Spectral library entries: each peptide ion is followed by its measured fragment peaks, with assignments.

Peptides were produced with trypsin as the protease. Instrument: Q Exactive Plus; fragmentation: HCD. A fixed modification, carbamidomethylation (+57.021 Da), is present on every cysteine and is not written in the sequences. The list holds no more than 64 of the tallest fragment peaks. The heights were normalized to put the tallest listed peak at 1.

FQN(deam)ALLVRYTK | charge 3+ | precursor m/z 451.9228
<peaks>
Mz = 120.080, relInt = 1.00, assignment = imm. F
Mz = 779.472, relInt = 0.21, assignment = y6+
Mz = 666.389, relInt = 0.16, assignment = y5+
Mz = 165.101, relInt = 0.16
Mz = 129.102, relInt = 0.12, assignment = y1-H2O+
Mz = 147.112, relInt = 0.09, assignment = y1+
Mz = 136.075, relInt = 0.09, assignment = imm. Y
Mz = 130.086, relInt = 0.07, assignment = y1-NH3+
Mz = 595.331, relInt = 0.07, assignment = y10-NH3++
Mz = 892.556, relInt = 0.07, assignment = y7+
Mz = 187.070, relInt = 0.07, assignment = internal N(deam)A
Mz = 159.075, relInt = 0.06, assignment = internal N(deam)A-CO
Mz = 567.322, relInt = 0.06, assignment = y4+
Mz = 300.153, relInt = 0.05, assignment = internal N(deam)AL
Mz = 446.782, relInt = 0.05, assignment = y7++
Mz = 201.122, relInt = 0.05
Mz = 110.071, relInt = 0.04
Mz = 539.812, relInt = 0.04, assignment = y9++
Mz = 390.240, relInt = 0.04, assignment = y6++
Mz = 199.179, relInt = 0.04
Mz = 249.122, relInt = 0.04
Mz = 157.132, relInt = 0.03, assignment = internal AL-CO
Mz = 482.298, relInt = 0.03, assignment = y8++
Mz = 276.132, relInt = 0.03, assignment = b2+
Mz = 651.376, relInt = 0.03
Mz = 101.071, relInt = 0.03, assignment = imm. Q
Mz = 383.189, relInt = 0.03
Mz = 244.091, relInt = 0.03, assignment = internal QN(deam)
Mz = 963.594, relInt = 0.03, assignment = y8+
Mz = 538.295, relInt = 0.03
Mz = 594.836, relInt = 0.03, assignment = y10-H2O++
Mz = 175.118, relInt = 0.03
Mz = 762.454, relInt = 0.03
Mz = 103.054, relInt = 0.03
Mz = 259.106, relInt = 0.02, assignment = b2-NH3+
Mz = 131.048, relInt = 0.02
Mz = 411.178, relInt = 0.02
Mz = 186.090, relInt = 0.02
Mz = 242.079, relInt = 0.02
Mz = 207.112, relInt = 0.02
Mz = 102.055, relInt = 0.02
Mz = 185.127, relInt = 0.02, assignment = internal AL
Mz = 649.362, relInt = 0.02, assignment = y5-NH3+
Mz = 143.117, relInt = 0.02
Mz = 248.160, relInt = 0.02, assignment = y2+
Mz = 668.409, relInt = 0.02
Mz = 115.086, relInt = 0.02
Mz = 315.129, relInt = 0.02, assignment = internal QN(deam)A
Mz = 761.456, relInt = 0.02, assignment = y6-H2O+
Mz = 674.365, relInt = 0.01
Mz = 173.128, relInt = 0.01
Mz = 648.380, relInt = 0.01, assignment = y5-H2O+
Mz = 185.163, relInt = 0.01
Mz = 229.117, relInt = 0.01
Mz = 439.228, relInt = 0.01
Mz = 226.080, relInt = 0.01
Mz = 531.294, relInt = 0.01
Mz = 396.894, relInt = 0.01
Mz = 550.298, relInt = 0.01, assignment = y4-NH3+
Mz = 1078.609, relInt = 0.01, assignment = y9+
Mz = 633.366, relInt = 0.01
Mz = 369.257, relInt = 0.01, assignment = internal LVR
Mz = 187.143, relInt = 0.01
Mz = 141.065, relInt = 0.01
</peaks>
ID confidence: 99%

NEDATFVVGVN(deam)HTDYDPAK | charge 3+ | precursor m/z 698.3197
<peaks>
Mz = 315.201, relInt = 1.00, assignment = y3+
Mz = 216.097, relInt = 0.51, assignment = a2+
Mz = 1061.447, relInt = 0.44, assignment = y9+
Mz = 244.091, relInt = 0.44, assignment = b2+
Mz = 1217.537, relInt = 0.43, assignment = y11+
Mz = 147.112, relInt = 0.39, assignment = y1+
Mz = 946.420, relInt = 0.30, assignment = y8+
Mz = 226.081, relInt = 0.29, assignment = b2-H2O+
Mz = 1316.605, relInt = 0.27, assignment = y12+
Mz = 903.338, relInt = 0.27
Mz = 359.118, relInt = 0.26, assignment = b3+
Mz = 199.070, relInt = 0.26
Mz = 249.122, relInt = 0.25, assignment = internal TF
Mz = 809.360, relInt = 0.25, assignment = y7+
Mz = 1002.407, relInt = 0.23
Mz = 226.117, relInt = 0.23
Mz = 633.336, relInt = 0.22
Mz = 875.435, relInt = 0.22
Mz = 747.251, relInt = 0.21
Mz = 658.806, relInt = 0.19, assignment = y12++
Mz = 417.174, relInt = 0.19
Mz = 609.271, relInt = 0.18, assignment = y11++
Mz = 270.107, relInt = 0.18, assignment = internal DAT-H2O
Mz = 221.127, relInt = 0.18, assignment = internal TF-CO
Mz = 1100.540, relInt = 0.18
Mz = 593.289, relInt = 0.17, assignment = y5+
Mz = 748.367, relInt = 0.16
Mz = 690.852, relInt = 0.16
Mz = 1101.518, relInt = 0.16
Mz = 874.427, relInt = 0.15
Mz = 708.327, relInt = 0.15
Mz = 219.148, relInt = 0.15, assignment = internal FV-CO
Mz = 218.149, relInt = 0.14, assignment = y2+
Mz = 201.122, relInt = 0.14, assignment = y2-NH3+
Mz = 227.065, relInt = 0.13, assignment = b2-NH3+
Mz = 348.190, relInt = 0.13, assignment = internal TFV
Mz = 810.374, relInt = 0.13
Mz = 247.143, relInt = 0.13, assignment = internal FV
Mz = 185.055, relInt = 0.12
Mz = 295.164, relInt = 0.12
Mz = 302.149, relInt = 0.12
Mz = 215.138, relInt = 0.12
Mz = 288.116, relInt = 0.11, assignment = internal DAT
Mz = 531.226, relInt = 0.11, assignment = y9++
Mz = 181.060, relInt = 0.11
Mz = 157.133, relInt = 0.11
Mz = 632.221, relInt = 0.11
Mz = 171.075, relInt = 0.10
Mz = 342.091, relInt = 0.10, assignment = b3-NH3+
Mz = 169.096, relInt = 0.10, assignment = internal PA
Mz = 435.187, relInt = 0.10, assignment = internal DATF
Mz = 159.075, relInt = 0.09
Mz = 173.128, relInt = 0.09
Mz = 522.221, relInt = 0.09, assignment = y9-H2O++
Mz = 185.127, relInt = 0.09
Mz = 173.091, relInt = 0.08, assignment = internal AT
Mz = 805.404, relInt = 0.08
Mz = 243.132, relInt = 0.08
Mz = 984.396, relInt = 0.08
Mz = 1160.511, relInt = 0.08, assignment = y10+
Mz = 409.133, relInt = 0.08
Mz = 225.097, relInt = 0.08
Mz = 885.325, relInt = 0.08
Mz = 157.060, relInt = 0.08
</peaks>
ID confidence: 99%